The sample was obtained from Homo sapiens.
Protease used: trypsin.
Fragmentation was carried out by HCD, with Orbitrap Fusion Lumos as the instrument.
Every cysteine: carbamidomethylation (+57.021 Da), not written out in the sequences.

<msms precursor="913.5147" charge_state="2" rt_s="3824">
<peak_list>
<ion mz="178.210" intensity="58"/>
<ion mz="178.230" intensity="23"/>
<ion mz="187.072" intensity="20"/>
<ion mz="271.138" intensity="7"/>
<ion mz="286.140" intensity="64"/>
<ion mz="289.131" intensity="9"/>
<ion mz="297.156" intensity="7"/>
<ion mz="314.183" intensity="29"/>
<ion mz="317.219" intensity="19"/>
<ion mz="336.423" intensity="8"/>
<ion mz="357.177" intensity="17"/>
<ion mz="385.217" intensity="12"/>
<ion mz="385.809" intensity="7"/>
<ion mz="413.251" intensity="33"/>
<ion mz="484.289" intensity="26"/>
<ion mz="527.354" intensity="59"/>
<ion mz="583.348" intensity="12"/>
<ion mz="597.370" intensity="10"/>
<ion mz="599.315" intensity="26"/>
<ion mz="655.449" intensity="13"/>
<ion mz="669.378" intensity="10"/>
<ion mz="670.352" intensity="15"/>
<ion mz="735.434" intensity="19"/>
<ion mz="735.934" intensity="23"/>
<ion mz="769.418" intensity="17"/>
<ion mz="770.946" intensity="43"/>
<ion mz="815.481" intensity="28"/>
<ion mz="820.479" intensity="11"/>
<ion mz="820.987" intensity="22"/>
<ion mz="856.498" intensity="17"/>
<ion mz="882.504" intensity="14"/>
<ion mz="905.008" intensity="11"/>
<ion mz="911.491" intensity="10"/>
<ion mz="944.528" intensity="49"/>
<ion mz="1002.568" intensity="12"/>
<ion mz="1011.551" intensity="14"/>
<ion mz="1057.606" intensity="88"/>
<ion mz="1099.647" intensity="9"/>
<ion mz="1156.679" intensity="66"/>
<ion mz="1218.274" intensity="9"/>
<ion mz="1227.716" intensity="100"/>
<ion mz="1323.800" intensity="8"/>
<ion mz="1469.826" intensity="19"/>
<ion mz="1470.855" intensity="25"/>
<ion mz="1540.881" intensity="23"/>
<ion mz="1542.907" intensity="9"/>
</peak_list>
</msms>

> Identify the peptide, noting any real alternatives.
DAVAK[GG]AVLECKPLGIK
Estimated probability: 0.99

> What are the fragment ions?
- 1227.716: y11
- 1057.606: y9
- 1156.679: y10
- 286.140: b3
- 527.354: y5
- 944.528: y8
- 770.946: y13++
- 413.251: internal-VAK[GG]
- 314.183: internal-AK[GG]
- 815.481: y7
- 484.289: internal-AVAK[GG]
- 599.315: b5
- 1540.881: y13
- 735.934: y12++ iso1
- 820.987: y14++ iso1
- 187.072: b2
- 735.434: y12++
- 317.219: y3
- 357.177: b4
- 769.418: b7
- 670.352: b6
- 882.504: b8
- 1011.551: b9
- 655.449: y6
- 385.217: internal-AK[GG]A
- 820.479: y14++
- 905.008: prec-NH3++
- 289.131: internal-CK

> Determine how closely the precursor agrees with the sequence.
Computed m/z 913.5139, giving +0.9 ppm error.

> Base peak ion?
That's y11 at m/z 1227.716, in other words the last 11 residues (AVLECKPLGIK), charge 1+.